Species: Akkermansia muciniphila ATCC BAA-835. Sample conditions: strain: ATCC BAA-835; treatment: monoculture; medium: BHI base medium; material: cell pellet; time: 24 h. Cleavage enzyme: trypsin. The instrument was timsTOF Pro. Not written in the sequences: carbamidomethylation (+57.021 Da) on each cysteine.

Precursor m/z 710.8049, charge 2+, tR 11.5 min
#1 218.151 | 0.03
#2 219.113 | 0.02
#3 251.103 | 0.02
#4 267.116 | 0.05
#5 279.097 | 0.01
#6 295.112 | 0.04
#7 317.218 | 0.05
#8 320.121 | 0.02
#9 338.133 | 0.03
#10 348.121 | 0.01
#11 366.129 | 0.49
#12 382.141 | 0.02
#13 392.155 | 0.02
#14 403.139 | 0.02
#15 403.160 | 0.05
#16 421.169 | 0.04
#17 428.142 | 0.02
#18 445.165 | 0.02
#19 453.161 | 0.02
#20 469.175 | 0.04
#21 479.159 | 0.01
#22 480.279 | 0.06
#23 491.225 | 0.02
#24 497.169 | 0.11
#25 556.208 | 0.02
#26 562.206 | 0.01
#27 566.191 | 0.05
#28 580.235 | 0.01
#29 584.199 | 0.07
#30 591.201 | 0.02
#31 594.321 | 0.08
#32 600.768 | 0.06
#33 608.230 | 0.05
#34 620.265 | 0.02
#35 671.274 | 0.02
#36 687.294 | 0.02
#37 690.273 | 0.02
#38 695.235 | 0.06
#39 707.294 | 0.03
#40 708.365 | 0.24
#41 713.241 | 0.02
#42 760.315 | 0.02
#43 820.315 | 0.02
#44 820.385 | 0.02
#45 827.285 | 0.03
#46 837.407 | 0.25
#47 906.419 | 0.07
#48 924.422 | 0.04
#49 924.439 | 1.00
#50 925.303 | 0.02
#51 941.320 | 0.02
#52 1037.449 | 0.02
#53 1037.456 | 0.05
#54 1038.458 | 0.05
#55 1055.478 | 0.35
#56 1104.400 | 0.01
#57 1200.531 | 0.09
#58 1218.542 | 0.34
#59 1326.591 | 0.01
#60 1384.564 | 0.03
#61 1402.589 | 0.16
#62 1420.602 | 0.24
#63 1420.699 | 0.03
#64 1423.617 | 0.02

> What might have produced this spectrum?
SDYMSENNYVAK
ID confidence: 99%

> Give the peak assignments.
{"218.151": "y2", "317.218": "y3", "480.279": "y4", "594.321": "y5", "708.365": "y6", "837.407": "y7", "924.439": "y8", "1055.478": "y9", "1218.542": "y10", "366.129": "b3", "497.169": "b4", "584.199": "b5", "713.241": "b6", "827.285": "b7", "941.320": "b8", "1104.400": "b9", "820.385": "y7-NH3", "1038.458": "y9-NH3", "1200.531": "y10-H2O", "600.768": "y10-H2O^2+", "348.121": "b3-H2O", "479.159": "b4-H2O", "566.191": "b5-H2O", "695.235": "b6-H2O", "338.133": "a3", "469.175": "a4", "556.208": "a5", "1420.602": "precursor", "251.103": "DY-CO internal", "267.116": "YM-CO internal", "279.097": "DY internal", "295.112": "YM internal", "382.141": "YMS internal", "392.155": "NNY internal", "445.165": "SENN internal", "491.225": "NNYV internal"}

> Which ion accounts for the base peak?
m/z 924.439 is identified as y8, representing the last 8 residues (SENNYVAK), charge 1+.

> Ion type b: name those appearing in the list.
b3, b4, b5, b6, b7, b8 and b9.